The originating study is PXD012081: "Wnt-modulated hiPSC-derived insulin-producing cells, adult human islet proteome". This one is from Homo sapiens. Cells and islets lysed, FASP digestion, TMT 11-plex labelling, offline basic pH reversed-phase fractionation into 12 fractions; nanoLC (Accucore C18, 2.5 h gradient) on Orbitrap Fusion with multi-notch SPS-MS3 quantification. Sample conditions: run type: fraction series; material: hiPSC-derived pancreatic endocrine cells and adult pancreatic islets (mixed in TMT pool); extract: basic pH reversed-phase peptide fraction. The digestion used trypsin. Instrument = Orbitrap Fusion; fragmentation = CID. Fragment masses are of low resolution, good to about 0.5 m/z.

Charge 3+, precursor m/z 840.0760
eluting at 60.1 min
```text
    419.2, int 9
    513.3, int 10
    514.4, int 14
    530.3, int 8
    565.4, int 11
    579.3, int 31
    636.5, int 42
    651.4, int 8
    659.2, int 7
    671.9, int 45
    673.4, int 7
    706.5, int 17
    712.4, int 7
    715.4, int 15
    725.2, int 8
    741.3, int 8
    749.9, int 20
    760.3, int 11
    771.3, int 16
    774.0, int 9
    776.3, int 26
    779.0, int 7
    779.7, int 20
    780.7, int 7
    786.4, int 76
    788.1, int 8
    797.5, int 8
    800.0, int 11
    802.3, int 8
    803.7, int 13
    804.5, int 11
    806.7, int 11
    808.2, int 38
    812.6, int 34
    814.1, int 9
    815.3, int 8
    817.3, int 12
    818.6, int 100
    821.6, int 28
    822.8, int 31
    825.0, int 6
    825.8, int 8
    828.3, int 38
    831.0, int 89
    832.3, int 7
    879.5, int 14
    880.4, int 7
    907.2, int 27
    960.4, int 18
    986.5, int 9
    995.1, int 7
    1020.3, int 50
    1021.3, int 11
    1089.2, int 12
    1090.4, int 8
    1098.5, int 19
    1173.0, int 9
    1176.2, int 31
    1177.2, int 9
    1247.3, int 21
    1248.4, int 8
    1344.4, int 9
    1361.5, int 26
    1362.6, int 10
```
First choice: [+229.1629]-NGSYQGALHNASEEATEQNIR
Reliability: 0.99
PTMs: a TMT 6/10/11-plex tag on the N-terminus | Matched intensity: 45% | Observed mass: 2517.206 Da | Residues the ladder does not order: N1-Q5, G6-A7, Q18-R21
Peak identities:
530.3	y4
579.3	b9 2+
636.5	b10 2+
659.2	y5
671.9	b11 2+
715.4	b12 2+
749.9	y13 2+
760.3	y6
779.0	b5
779.7	b13 2+
806.7	y14 2+
814.1	y7-NH3
831.0	y7
907.2	b7
960.4	y8
995.1	b17 2+
1020.3	b8
1021.3	b8 M+1
1089.2	y9
1090.4	y9 M+1
1176.2	y10
1177.2	y10 M+1
1247.3	y11
1248.4	y11 M+1
1361.5	y12
1362.6	y12 M+1